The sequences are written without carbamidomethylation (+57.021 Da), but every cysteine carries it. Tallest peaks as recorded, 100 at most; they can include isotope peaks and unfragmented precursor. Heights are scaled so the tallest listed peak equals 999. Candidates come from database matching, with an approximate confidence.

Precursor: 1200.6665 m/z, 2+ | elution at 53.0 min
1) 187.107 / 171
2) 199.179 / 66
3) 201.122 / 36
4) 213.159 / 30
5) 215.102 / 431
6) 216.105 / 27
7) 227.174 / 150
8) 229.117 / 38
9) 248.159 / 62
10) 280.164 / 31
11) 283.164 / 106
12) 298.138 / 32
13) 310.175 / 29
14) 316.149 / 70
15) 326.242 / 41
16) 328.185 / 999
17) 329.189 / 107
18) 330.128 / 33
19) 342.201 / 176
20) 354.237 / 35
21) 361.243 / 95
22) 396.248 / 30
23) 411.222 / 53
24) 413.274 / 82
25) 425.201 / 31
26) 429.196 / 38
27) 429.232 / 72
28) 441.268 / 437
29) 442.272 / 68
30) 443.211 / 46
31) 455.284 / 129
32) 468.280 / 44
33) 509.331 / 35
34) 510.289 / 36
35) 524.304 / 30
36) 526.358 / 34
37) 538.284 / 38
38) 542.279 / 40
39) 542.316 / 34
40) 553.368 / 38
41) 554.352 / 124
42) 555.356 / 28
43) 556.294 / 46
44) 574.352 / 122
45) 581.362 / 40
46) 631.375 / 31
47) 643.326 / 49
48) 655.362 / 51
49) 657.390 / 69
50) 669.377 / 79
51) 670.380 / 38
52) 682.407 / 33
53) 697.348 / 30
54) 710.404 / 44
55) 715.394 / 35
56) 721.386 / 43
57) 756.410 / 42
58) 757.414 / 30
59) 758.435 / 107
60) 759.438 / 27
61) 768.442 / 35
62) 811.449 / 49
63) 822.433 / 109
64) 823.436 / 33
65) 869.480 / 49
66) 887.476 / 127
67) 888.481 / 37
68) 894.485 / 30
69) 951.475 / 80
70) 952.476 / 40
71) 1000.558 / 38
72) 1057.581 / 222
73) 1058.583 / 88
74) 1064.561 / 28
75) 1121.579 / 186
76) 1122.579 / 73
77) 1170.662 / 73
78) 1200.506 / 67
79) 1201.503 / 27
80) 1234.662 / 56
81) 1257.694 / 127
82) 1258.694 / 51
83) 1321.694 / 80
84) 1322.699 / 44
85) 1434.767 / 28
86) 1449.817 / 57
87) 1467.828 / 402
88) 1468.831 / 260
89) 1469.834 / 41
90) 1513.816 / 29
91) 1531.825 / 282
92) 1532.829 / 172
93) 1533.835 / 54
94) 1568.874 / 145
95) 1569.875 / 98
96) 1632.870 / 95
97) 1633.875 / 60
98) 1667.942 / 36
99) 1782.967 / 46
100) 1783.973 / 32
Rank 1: DVLLLDVTPLSLGIETM[Oxidation]GGVLTK
Probability correct: 99%
Modified residues: oxidation on M17
Chemical formula: C107H186N24O35S
Theoretical neutral mass: 2399.3233 Da
Precursor error: -2.0 ppm
Intensity explained: 85%
Bond coverage: 18 of 22
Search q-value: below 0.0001
Species: Flavobacterium johnsoniae
Precursor neutral mass: 2399.318 Da
Residues the ladder does not order: D1-V2, G18-V20, T22-K23
Ions assigned:
- a2, 187.107
- internal-LL-CO, 199.179
- internal-VT, 201.122
- internal-VL, 213.159
- b2, 215.102
- b2 isotope, 216.105
- internal-LL, 227.174
- internal-LD, 229.117
- y2, 248.159
- internal-DVT-H2O, 298.138
- b3-H2O, 310.175
- internal-DVT, 316.149
- internal-VLL, 326.242
- b3, 328.185
- b3 isotope, 329.189
- internal-LLD, 342.201
- y3, 361.243
- a4, 413.274
- internal-LDVT, 429.232
- b4, 441.268
- b4 isotope, 442.272
- internal-LLLD, 455.284
- internal-PLSLG, 468.280
- a5, 526.358
- b5, 554.352
- b5 isotope, 555.356
- y6, 574.352
- internal-PLSLGI, 581.362
- y7-CH4SO, 657.390
- b6, 669.377
- b6 isotope, 670.380
- y7, 721.386
- y8-CH4SO, 758.435
- y8-CH4SO isotope, 759.438
- b7, 768.442
- y8, 822.433
- y8 isotope, 823.436
- y9-CH4SO, 887.476
- y9-CH4SO isotope, 888.481
- y9, 951.475
- y9 isotope, 952.476
- y10-CH4SO, 1000.558
- y11-CH4SO, 1057.581
- y11-CH4SO isotope, 1058.583
- y10, 1064.561
- y11, 1121.579
- y11 isotope, 1122.579
- y12-CH4SO, 1170.662
- y12, 1234.662
- y13-CH4SO, 1257.694
- y13-CH4SO isotope, 1258.694
- y13, 1321.694
- y13 isotope, 1322.699
- y14, 1434.767
- y15-CH4SO, 1467.828
- y15-CH4SO isotope, 1468.831
- y15-CH4SO 2nd isotope, 1469.834
- y15-H2O, 1513.816
- y15, 1531.825
- y15 isotope, 1532.829
- y15 2nd isotope, 1533.835
- y16-CH4SO, 1568.874
- y16-CH4SO isotope, 1569.875
- y16, 1632.870
- y16 isotope, 1633.875
- y17-CH4SO, 1667.942
- y18-CH4SO, 1782.967
- y18-CH4SO isotope, 1783.973

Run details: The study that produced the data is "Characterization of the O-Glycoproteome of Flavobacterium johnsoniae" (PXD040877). Origin (species): Flavobacterium johnsoniae UW101. The sample: strain: UW101; material: soluble fraction; extract: SDS-PAGE gel bands, trypsin digest. The protein sample was treated with trypsin for digestion. The mass spectrometer was Orbitrap Fusion Lumos.